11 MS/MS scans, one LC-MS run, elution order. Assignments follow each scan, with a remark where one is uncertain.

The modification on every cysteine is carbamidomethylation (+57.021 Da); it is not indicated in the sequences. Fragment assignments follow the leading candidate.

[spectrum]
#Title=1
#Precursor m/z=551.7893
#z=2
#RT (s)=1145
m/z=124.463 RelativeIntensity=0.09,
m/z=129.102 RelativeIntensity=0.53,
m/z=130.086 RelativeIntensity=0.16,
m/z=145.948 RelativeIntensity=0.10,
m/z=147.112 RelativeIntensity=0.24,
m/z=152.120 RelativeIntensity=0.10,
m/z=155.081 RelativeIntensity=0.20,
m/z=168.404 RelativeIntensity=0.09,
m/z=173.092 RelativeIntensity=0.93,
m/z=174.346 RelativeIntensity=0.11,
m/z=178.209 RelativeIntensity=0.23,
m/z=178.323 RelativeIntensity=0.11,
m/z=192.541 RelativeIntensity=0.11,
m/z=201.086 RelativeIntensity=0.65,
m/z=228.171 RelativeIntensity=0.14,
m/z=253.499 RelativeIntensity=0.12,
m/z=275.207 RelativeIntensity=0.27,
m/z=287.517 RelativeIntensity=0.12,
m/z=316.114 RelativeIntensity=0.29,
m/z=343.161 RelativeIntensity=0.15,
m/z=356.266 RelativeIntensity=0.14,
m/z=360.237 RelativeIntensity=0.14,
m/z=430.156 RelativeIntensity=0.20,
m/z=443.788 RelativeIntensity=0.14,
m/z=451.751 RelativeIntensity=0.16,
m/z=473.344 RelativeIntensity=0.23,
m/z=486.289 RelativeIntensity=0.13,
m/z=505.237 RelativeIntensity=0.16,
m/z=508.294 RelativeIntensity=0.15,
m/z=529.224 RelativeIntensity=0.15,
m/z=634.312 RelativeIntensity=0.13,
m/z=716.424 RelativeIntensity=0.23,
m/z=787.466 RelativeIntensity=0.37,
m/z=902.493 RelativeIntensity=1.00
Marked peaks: 147.112 y1, 275.207 y2, 473.344 y4, 716.424 y6, 787.466 y7, 902.493 y8, 451.751 y8 2+, 201.086 b2, 316.114 b3, 129.102 y1-H2O, 130.086 y1-NH3, 356.266 y3-H2O, 173.092 a2, 228.171 internal VK, 343.161 internal NEV, 430.156 internal EDAN
Ranking:
- AEDANEVVKK 99%
Modifications: none
Backbone bonds with an ion: 6 of 9

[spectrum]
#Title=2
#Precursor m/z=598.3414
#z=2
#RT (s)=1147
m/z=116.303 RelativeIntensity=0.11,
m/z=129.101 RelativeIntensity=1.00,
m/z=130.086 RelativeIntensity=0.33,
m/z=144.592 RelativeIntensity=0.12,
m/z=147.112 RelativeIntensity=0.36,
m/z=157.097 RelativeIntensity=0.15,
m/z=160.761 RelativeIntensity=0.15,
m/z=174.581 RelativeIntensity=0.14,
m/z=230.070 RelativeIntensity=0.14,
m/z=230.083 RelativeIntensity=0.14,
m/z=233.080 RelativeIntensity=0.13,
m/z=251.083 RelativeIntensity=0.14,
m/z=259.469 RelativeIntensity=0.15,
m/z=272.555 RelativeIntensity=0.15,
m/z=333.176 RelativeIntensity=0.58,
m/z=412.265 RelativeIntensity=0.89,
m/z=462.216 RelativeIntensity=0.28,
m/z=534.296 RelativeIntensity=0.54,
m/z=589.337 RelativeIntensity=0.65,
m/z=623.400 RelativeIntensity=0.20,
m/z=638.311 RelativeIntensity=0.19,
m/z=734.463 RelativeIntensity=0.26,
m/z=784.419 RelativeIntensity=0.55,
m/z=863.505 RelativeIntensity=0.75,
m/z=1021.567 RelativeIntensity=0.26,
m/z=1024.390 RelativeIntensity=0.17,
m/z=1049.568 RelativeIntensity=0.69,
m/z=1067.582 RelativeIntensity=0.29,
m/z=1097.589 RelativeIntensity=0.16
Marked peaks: 147.112 y1, 333.176 y3, 462.216 y4, 784.419 y7, 157.097 b2, 412.265 b4, 734.463 b7, 863.505 b8, 1049.568 b10, 130.086 y1-NH3, 1021.567 y9-H2O, 129.101 a2, 589.337 precursor-H2O 2+, 638.311 internal PPKEGE
Ranking:
- GVVRPPKEGEK 99%
Modifications: none
Backbone bonds with an ion: 5 of 10

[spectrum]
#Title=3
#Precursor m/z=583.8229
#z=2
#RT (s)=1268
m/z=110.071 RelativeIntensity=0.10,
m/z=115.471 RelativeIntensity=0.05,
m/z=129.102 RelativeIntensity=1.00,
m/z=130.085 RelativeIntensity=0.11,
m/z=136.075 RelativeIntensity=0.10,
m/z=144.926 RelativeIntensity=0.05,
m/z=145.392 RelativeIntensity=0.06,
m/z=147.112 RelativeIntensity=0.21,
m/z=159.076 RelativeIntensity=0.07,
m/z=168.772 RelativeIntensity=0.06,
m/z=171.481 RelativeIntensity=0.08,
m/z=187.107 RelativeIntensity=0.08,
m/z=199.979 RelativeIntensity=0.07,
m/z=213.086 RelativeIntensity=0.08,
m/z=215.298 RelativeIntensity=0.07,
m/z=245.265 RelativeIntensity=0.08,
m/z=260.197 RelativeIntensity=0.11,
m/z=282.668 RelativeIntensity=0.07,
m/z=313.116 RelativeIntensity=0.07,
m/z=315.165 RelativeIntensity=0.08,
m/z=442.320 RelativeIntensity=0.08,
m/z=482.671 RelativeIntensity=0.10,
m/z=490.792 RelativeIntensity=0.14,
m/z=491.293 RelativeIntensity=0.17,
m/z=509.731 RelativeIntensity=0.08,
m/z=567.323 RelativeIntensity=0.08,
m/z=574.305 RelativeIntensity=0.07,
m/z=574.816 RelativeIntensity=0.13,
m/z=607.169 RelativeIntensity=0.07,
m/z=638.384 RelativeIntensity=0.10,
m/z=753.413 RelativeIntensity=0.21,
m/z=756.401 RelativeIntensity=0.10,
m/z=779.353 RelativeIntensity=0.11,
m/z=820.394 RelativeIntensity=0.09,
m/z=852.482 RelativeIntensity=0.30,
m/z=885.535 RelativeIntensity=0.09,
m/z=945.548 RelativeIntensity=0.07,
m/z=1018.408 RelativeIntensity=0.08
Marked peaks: 147.112 y1, 260.197 y2, 638.384 y5, 753.413 y6, 852.482 y7, 490.792 y8 2+, 315.165 b3, 779.353 b7, 129.102 y1-H2O, 130.085 y1-NH3, 159.076 a2, 574.816 precursor-H2O 2+, 136.075 immonium Y, 491.293 y8 2+ 13C
Ranking:
- GEKVDSYKLK 99%
Modifications: none
Backbone bonds with an ion: 7 of 9

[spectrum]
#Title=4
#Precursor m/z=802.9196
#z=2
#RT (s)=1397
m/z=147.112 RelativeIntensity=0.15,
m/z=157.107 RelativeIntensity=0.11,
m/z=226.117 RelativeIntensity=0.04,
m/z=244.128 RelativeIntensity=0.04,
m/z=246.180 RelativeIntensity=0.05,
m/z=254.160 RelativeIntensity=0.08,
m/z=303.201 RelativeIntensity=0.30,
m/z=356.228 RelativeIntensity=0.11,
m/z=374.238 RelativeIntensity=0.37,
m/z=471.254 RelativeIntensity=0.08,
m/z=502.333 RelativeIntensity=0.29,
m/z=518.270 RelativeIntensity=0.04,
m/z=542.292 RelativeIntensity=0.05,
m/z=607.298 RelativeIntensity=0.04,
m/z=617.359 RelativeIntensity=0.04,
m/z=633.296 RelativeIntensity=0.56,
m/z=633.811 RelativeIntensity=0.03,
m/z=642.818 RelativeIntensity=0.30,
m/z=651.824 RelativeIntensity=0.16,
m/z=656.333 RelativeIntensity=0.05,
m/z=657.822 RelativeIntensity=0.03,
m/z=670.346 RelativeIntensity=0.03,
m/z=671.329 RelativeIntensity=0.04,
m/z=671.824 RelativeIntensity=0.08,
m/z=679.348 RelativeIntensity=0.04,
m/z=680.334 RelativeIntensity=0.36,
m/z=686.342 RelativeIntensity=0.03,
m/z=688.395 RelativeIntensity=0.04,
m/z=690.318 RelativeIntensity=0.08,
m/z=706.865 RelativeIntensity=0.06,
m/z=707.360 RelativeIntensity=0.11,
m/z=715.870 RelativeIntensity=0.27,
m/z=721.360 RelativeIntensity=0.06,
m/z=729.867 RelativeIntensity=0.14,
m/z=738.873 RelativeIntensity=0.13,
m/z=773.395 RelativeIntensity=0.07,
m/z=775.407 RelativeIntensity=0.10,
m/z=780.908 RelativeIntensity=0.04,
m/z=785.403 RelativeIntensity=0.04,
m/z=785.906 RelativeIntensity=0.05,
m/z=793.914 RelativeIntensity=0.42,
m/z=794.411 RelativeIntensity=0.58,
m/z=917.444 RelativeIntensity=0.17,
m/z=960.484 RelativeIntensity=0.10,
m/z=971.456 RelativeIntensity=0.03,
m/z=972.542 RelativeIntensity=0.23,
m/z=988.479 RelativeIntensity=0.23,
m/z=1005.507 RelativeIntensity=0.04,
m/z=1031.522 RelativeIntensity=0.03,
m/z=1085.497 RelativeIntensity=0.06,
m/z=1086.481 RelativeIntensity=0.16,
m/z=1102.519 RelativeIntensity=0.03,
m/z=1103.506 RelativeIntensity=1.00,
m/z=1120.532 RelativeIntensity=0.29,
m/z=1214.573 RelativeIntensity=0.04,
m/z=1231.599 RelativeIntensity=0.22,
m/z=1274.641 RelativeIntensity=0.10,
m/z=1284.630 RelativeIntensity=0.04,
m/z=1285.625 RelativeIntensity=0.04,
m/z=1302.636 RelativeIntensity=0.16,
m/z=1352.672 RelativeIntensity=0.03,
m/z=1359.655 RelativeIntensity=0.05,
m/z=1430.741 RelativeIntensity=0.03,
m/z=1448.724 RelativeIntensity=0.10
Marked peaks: 147.112 y1, 246.180 y2, 303.201 y3, 374.238 y4, 502.333 y5, 617.359 y6, 688.395 y7, 972.542 y10, 1448.724 y14, 254.160 b2, 518.270 b4, 633.296 b5, 690.318 b6, 917.444 b8, 988.479 b9, 1103.506 b10, 1231.599 b11, 1302.636 b12, 651.824 b12 2+, 1359.655 b13, 680.334 b13 2+, 729.867 b14 2+, 356.228 y4-H2O, 715.870 y14-H2O 2+, 971.456 b9-NH3, 1085.497 b10-H2O, 1086.481 b10-NH3, 1214.573 b11-NH3, 607.298 b11-H2O 2+, 1284.630 b12-H2O, 642.818 b12-H2O 2+, 671.329 b13-H2O 2+, 671.824 b13-NH3 2+, 721.360 b14-NH3 2+, 960.484 a9, 1274.641 a12, 793.914 precursor-H2O 2+, 794.411 precursor-NH3 2+, 244.128 internal DK, 1285.625 b12-H2O 13C
Ranking:
- RPYTDGLNADKAGVK 99%
Modifications: none
Backbone bonds with an ion: 12 of 14

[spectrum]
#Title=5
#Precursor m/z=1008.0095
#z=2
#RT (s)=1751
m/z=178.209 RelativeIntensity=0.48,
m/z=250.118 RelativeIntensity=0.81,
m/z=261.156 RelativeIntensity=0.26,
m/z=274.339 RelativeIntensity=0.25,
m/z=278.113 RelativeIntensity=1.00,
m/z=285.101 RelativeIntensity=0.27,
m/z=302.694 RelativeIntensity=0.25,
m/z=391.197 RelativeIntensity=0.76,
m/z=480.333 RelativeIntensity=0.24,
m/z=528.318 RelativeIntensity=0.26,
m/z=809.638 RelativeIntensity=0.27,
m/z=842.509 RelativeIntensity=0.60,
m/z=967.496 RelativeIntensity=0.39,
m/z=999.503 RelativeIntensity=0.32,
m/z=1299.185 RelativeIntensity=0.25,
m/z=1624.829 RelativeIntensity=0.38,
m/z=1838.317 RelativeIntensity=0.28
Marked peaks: 261.156 y2, 967.496 y8, 1624.829 y14, 278.113 b2, 391.197 b3, 250.118 a2, 999.503 precursor-NH3 2+
Ranking:
- NYIVDSDKIHAQIQENK 90%
Modifications: none
Backbone bonds with an ion: 4 of 16

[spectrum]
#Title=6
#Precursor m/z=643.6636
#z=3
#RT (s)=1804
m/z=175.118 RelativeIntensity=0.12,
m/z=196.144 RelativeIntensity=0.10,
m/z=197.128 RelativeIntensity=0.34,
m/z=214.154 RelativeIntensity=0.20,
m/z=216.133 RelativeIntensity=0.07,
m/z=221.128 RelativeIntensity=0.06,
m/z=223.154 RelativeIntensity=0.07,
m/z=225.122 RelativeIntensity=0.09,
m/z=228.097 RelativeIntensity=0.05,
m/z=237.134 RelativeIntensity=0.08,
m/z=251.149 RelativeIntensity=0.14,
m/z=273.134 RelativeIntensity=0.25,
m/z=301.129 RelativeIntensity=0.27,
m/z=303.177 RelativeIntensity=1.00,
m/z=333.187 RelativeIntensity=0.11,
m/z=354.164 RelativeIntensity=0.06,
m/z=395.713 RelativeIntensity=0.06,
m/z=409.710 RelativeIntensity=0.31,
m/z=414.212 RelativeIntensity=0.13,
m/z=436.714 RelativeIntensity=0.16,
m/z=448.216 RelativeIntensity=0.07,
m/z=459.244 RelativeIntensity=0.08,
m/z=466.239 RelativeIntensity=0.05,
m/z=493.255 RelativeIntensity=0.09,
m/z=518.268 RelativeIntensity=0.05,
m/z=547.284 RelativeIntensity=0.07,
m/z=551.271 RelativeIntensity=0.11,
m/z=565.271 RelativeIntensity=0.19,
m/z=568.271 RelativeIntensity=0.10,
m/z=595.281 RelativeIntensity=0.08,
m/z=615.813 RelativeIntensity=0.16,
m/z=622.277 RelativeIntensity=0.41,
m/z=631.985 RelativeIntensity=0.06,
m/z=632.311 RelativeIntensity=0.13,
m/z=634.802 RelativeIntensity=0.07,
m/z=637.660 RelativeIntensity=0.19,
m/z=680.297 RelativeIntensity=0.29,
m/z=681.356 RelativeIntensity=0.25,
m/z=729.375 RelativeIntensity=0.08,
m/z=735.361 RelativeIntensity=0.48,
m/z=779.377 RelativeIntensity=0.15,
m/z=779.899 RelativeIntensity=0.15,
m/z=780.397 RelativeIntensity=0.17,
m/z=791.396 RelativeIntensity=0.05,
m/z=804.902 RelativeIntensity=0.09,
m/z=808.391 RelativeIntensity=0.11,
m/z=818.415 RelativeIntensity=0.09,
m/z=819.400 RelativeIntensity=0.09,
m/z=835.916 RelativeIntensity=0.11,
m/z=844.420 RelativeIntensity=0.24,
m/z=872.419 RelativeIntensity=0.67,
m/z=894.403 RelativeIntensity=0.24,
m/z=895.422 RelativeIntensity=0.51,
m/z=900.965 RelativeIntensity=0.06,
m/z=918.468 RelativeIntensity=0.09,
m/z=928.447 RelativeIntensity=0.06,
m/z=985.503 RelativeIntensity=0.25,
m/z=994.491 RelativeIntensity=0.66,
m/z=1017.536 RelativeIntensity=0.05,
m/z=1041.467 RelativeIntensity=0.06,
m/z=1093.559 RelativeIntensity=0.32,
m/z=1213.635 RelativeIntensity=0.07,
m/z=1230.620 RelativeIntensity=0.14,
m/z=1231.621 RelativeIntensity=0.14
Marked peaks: 175.118 y1, 303.177 y2, 565.271 y4, 680.297 y5, 808.391 y6, 895.422 y7, 448.216 y7 2+, 994.491 y8, 1093.559 y9, 547.284 y9 2+, 1230.620 y10, 615.813 y10 2+, 729.375 y12 2+, 779.899 y13 2+, 844.420 y14 2+, 900.965 y15 2+, 225.122 b2-NH3, 354.164 b3-NH3, 568.271 b5-H2O, 681.356 b6-H2O, 818.415 b7-H2O, 819.400 b7-NH3, 409.710 b7-H2O 2+, 918.468 b8-NH3, 459.244 b8-H2O 2+, 1017.536 b9-NH3, 804.902 b14-H2O 2+, 214.154 a2, 637.660 precursor-H2O 3+, 216.133 internal SK, 223.154 internal IH-CO, 237.134 internal HV, 251.149 internal IH, 466.239 internal TNIH, 780.397 y13 2+ 13C, 1231.621 y10 13C
Ranking:
- QLETNIHVVSKDFDQR 99%
Modifications: none
Backbone bonds with an ion: 13 of 15

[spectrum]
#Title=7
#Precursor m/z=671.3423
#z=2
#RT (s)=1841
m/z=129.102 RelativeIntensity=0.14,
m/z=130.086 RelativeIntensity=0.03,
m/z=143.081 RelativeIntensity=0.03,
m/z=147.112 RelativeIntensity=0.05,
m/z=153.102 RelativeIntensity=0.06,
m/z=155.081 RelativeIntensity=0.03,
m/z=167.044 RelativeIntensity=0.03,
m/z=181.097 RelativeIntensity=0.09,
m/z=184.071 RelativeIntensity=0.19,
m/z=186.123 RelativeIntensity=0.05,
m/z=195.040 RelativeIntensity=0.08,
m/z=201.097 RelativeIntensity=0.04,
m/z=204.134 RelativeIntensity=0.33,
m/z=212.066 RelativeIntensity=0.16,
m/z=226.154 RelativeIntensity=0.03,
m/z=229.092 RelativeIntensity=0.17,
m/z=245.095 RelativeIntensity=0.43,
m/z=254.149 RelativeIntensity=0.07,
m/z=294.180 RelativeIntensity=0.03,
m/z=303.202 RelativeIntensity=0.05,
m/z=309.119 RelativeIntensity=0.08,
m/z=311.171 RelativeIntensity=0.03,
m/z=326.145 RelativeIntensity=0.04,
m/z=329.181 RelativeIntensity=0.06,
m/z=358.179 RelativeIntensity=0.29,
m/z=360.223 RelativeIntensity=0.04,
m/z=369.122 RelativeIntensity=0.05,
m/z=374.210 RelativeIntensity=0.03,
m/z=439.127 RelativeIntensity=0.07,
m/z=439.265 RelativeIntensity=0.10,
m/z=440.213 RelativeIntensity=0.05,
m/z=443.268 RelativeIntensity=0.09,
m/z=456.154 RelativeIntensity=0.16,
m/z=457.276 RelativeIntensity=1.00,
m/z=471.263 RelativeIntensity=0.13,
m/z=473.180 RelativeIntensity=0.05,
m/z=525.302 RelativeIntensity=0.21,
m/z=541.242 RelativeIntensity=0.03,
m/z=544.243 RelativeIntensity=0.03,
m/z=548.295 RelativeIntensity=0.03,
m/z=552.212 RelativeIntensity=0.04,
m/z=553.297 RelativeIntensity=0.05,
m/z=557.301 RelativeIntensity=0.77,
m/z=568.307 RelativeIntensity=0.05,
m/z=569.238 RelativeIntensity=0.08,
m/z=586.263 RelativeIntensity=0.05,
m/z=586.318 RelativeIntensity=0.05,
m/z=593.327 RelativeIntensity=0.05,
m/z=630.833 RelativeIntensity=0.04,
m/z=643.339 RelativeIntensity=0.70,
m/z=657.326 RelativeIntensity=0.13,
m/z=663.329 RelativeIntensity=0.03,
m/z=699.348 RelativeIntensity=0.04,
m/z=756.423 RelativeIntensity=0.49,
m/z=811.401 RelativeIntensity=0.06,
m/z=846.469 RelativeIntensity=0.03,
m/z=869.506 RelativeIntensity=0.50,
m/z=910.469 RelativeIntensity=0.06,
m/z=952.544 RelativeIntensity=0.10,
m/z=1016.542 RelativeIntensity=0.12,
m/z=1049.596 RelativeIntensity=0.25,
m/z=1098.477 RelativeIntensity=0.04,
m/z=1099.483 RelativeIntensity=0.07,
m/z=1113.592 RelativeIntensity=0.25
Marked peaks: 147.112 y1, 204.134 y2, 303.202 y3, 360.223 y4, 457.276 y5, 586.318 y6, 643.339 y7, 756.423 y8, 869.506 y9, 1016.542 y10, 1113.592 y11, 557.301 y11 2+, 229.092 b2, 326.145 b3, 473.180 b4, 586.263 b5, 699.348 b6, 129.102 y1-H2O, 130.086 y1-NH3, 186.123 y2-H2O, 568.307 y6-H2O, 952.544 y10-CH4SO, 1049.596 y11-CH4SO, 525.302 y11-CH4SO 2+, 548.295 y11-H2O 2+, 212.066 b2-NH3, 309.119 b3-NH3, 456.154 b4-NH3, 569.238 b5-NH3, 201.097 a2, 155.081 internal PG, 245.095 internal PM(ox), 254.149 internal PGV, 311.171 internal PGVG, 358.179 internal PM(ox)L, 374.210 internal M(ox)LI, 471.263 internal PM(ox)LI, 657.326 internal PM(ox)LIGE
Ranking:
- NNPM(ox)LIGEPGVGK 99%
Modifications: oxidation on M4
Backbone bonds with an ion: 11 of 12

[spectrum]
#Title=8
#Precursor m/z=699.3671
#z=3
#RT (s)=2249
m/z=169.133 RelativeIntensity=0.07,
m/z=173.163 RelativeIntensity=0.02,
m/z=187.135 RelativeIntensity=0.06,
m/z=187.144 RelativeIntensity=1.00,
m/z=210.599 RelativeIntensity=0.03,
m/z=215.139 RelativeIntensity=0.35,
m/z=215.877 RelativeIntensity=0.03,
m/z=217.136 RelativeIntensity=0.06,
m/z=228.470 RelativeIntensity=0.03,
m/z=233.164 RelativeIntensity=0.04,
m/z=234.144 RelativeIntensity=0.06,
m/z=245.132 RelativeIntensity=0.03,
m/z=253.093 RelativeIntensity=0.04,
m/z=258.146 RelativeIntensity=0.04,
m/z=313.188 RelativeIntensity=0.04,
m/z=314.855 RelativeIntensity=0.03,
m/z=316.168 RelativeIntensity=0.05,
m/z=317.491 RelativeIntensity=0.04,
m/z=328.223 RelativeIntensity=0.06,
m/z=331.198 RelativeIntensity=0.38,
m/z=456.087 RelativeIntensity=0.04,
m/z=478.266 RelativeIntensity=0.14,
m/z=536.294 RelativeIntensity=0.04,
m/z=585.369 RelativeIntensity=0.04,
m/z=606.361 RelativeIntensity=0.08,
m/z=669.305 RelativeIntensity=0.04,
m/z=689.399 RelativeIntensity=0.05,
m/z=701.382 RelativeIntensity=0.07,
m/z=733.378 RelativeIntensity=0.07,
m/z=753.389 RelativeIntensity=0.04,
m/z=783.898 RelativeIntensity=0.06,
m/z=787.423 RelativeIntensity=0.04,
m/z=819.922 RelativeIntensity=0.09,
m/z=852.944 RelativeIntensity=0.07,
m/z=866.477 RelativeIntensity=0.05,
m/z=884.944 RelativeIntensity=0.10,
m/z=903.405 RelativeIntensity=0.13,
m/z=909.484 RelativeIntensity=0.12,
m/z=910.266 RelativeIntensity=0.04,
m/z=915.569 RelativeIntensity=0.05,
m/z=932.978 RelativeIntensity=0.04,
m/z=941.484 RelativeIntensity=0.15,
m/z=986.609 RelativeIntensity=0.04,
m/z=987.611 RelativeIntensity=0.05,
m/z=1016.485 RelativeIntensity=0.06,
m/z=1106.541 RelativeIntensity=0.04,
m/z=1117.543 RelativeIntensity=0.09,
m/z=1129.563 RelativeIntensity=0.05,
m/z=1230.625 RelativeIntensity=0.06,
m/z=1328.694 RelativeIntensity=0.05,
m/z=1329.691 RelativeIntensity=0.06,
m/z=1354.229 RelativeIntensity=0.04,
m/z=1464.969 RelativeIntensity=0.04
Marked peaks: 234.144 y2, 331.198 y3, 478.266 y4, 606.361 y5, 753.389 y6, 866.477 y7, 1328.694 y11, 733.378 y12 2+, 783.898 y13 2+, 884.944 y15 2+, 941.484 y16 2+, 215.139 b2, 328.223 b3, 1117.543 b10, 1230.625 b11, 313.188 y3-H2O, 689.399 y6-CH4SO, 915.569 y8-CH4SO, 986.609 y9-CH4SO, 701.382 y12-CH4SO 2+, 852.944 y15-CH4SO 2+, 909.484 y16-CH4SO 2+, 932.978 y16-NH3 2+, 187.144 a2, 217.136 internal IM-CO, 245.132 internal IM, 253.093 internal HD, 316.168 internal IMA, 536.294 internal LM(ox)KF, 1329.691 y11 13C
Ranking:
- TIIMATHDYALLM(ox)KFPSK 99%
Modifications: oxidation on M13
Backbone bonds with an ion: 12 of 17

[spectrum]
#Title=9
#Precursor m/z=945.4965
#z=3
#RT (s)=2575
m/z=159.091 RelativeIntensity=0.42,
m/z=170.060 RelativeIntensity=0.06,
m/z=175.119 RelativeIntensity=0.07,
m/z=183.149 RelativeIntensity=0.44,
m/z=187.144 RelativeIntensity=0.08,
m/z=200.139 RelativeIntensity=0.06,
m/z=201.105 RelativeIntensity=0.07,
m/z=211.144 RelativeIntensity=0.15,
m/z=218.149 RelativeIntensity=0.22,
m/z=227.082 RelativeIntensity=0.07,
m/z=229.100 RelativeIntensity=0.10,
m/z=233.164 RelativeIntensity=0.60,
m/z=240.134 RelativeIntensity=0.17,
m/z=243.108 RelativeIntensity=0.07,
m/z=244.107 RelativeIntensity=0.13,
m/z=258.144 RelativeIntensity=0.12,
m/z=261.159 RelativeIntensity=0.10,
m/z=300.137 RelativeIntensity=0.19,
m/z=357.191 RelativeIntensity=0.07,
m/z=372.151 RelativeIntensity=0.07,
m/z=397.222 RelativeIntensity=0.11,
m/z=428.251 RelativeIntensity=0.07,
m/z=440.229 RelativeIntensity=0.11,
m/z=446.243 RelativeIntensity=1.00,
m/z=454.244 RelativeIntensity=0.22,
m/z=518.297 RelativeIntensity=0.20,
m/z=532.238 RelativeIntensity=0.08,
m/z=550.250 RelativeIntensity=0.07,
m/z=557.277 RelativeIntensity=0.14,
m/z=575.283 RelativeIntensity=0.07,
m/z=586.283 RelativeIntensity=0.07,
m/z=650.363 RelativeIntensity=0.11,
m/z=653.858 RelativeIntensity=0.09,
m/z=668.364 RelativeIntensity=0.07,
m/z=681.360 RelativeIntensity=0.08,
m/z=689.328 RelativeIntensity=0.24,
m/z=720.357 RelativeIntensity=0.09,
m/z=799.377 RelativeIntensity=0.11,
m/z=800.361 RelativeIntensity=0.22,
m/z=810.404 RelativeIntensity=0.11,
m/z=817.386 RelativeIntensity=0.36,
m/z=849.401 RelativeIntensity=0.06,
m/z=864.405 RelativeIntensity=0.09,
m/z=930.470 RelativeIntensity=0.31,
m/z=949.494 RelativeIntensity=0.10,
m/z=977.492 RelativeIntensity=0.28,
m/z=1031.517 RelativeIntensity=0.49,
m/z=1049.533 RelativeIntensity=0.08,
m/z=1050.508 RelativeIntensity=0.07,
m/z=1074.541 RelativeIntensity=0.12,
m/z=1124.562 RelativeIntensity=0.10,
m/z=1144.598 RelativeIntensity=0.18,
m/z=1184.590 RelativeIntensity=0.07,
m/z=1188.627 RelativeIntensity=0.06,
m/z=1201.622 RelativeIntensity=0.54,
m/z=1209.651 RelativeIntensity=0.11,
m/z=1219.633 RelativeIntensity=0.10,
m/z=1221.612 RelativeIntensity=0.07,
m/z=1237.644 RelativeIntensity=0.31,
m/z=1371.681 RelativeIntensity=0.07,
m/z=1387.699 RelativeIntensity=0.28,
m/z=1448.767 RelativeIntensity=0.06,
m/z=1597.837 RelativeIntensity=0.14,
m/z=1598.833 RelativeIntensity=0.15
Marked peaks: 218.149 y2, 446.243 y4, 575.283 y5, 689.328 y6, 817.386 y7, 930.470 y8, 1031.517 y9, 1144.598 y10, 1201.622 y11, 1387.699 y12, 1597.837 y14, 261.159 b2, 518.297 b4, 681.360 b5, 810.404 b6, 1124.562 b9, 1237.644 b10, 200.139 y2-H2O, 557.277 y5-H2O, 799.377 y7-H2O, 800.361 y7-NH3, 1184.590 y11-NH3, 1049.533 b8-H2O, 1050.508 b8-NH3, 1219.633 b10-H2O, 233.164 a2, 1209.651 a10, 183.149 internal IP-CO, 201.105 internal PM-CO, 211.144 internal IP, 229.100 internal PM, 240.134 internal KE-H2O, 243.108 internal QN, 244.107 internal WG, 258.144 internal KE, 300.137 internal PMA, 357.191 internal IWG, 372.151 internal QNE, 397.222 internal PIW, 428.251 internal KEGI, 454.244 internal PIWG, 550.250 internal KEYE, 159.091 immonium W, 1598.833 y14 13C
Ranking:
- FIKEYEKEGIPIWGLTIQNEPMAK 99%
Modifications: none
Backbone bonds with an ion: 16 of 23

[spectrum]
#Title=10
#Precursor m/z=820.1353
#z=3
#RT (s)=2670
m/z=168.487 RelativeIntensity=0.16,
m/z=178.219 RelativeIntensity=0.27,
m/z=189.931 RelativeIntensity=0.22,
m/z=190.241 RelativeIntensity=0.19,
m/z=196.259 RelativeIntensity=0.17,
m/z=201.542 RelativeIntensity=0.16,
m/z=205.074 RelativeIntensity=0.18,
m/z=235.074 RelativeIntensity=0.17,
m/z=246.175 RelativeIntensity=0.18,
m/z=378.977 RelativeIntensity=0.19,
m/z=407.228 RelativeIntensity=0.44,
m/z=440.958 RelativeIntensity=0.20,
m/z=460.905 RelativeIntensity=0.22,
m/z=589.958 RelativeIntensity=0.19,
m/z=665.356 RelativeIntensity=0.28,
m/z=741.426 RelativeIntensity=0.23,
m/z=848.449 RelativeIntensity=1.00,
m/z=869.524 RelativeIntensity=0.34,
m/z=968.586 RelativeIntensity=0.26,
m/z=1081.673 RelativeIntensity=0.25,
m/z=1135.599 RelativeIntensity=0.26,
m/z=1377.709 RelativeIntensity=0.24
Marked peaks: 407.228 y3, 848.449 y7, 1135.599 y10, 1377.709 y12, 869.524 b8, 968.586 b9, 1081.673 b10
Ranking:
- VLKPNGIFVILETSVPDKTPYK 90%
Modifications: none
Backbone bonds with an ion: 6 of 21

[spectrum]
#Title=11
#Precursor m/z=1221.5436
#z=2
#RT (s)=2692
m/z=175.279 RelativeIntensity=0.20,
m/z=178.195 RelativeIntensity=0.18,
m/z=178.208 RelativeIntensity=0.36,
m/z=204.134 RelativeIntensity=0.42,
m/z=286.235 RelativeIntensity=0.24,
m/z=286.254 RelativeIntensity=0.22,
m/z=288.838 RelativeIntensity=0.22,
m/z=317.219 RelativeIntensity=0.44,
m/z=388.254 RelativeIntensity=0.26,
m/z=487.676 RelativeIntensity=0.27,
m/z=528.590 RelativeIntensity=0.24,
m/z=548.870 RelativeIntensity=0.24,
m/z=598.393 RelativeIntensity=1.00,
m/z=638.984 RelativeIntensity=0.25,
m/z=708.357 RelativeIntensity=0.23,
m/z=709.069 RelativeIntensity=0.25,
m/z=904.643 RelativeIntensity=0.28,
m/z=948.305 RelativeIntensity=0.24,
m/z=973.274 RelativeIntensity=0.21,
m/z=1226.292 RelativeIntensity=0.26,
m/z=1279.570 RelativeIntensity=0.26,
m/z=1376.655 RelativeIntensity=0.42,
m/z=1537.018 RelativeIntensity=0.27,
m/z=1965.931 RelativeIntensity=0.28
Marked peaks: 204.134 y2, 317.219 y3, 388.254 y4, 598.393 y6
Ranking:
- DIEDM(ox)DGDYNQGM(ox)NTLPIAIGK 60%

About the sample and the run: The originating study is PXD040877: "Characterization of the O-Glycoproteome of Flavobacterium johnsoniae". This one is from Flavobacterium johnsoniae UW101. The study characterises the O-glycoproteome of the gliding Bacteroidota bacterium Flavobacterium johnsoniae, identifying glycosylation sites and the major glycan structure. Cells were fractionated into membrane (cell envelope), soluble and culture fluid fractions. Each fraction was separated by SDS-PAGE into 12 bands and analysed. Peptides were produced with trypsin as the protease. The spectra were recorded on Orbitrap Fusion Lumos.